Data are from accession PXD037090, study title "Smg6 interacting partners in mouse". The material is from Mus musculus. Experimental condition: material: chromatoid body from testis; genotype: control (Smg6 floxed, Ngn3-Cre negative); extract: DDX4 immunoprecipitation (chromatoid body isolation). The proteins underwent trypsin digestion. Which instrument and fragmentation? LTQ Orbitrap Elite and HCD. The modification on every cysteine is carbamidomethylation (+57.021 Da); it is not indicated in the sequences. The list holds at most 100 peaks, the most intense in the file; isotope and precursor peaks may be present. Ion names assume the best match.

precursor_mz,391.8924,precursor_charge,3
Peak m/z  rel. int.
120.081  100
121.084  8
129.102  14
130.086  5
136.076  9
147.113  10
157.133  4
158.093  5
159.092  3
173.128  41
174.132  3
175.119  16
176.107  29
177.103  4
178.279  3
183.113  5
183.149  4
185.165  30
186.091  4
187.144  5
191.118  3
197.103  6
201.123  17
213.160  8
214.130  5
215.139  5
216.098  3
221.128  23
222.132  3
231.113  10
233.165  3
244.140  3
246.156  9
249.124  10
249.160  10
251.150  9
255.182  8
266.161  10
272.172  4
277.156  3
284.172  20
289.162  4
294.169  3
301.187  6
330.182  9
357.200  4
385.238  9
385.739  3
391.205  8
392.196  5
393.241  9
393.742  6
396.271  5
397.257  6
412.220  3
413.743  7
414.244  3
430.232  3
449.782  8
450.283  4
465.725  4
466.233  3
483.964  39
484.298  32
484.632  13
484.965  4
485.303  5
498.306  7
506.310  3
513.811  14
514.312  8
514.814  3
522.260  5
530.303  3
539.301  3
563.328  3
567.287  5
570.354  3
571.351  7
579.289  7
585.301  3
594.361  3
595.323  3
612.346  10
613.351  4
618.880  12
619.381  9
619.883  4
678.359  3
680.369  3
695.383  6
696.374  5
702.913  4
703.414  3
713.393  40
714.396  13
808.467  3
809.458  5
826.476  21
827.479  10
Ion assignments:
immonium F: 120.08
y(6): 713.39
a(2): 221.13
y(7): 826.48
y(2): 284.17
y(1)-H2O: 129.10
y(6) iso1: 714.40
y(2)-H2O: 266.16
y(7) iso1: 827.48
b(2): 249.12
y(5): 612.35
y(1): 147.11
b(2)-H2O: 231.11
b(3)-H2O: 330.18
immonium F iso1: 121.08
y(4): 498.31
y(7)++: 413.74
y(3): 397.26
y(6)-H2O: 695.38
y(6)-NH3: 696.37
y(1)-NH3: 130.09
y(7)-NH3: 809.46
y(6)++: 357.20
y(5) iso1: 613.35
y(7)-H2O: 808.47
y(5)-NH3: 595.32
y(7)++ iso1: 414.24
a(2) iso1: 222.13
internal ITNT: 430.23
Proposed peptide: FTVITNTLHK [confident]
Mods: none | Theoretical neutral mass: 1172.6554 Da | Precursor error: +0.0 ppm | Backbone bonds with an ion: 8 of 9 | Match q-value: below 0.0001 | Organism: Mus musculus | Neutral mass: 1172.655 Da | Order not fixed by the main ion series: F1-T2